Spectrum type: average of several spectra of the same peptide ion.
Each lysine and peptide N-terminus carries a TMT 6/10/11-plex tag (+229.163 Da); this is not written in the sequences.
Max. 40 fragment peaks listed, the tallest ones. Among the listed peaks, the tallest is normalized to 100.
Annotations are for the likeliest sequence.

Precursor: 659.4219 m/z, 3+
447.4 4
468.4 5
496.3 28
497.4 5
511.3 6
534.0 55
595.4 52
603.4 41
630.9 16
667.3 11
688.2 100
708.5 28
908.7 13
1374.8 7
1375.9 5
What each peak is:
496.3  b2
595.4  b3
708.5  b4
1374.8  b8
688.2  b8 2+
447.4  y6-H2O 2+
468.4  a2
497.4  b2 iso1
1375.9  b8 iso1
Best candidate: EHVIKPVIPEK
Confidence: 0.90
Elemental formula: C84[13C]12H161N18[15N]3O22
Monoisotopic mass: 1975.2439 Da
Share of listed intensity explained: 62%
Bonds covered: 4 of 10
Stretches of unproven order: E1-H2, K5-I8, P9-K11

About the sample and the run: The sample analysed here came from Zea mays. The spectra were recorded with CID fragmentation. Fragment m/z values are accurate only to about 0.5.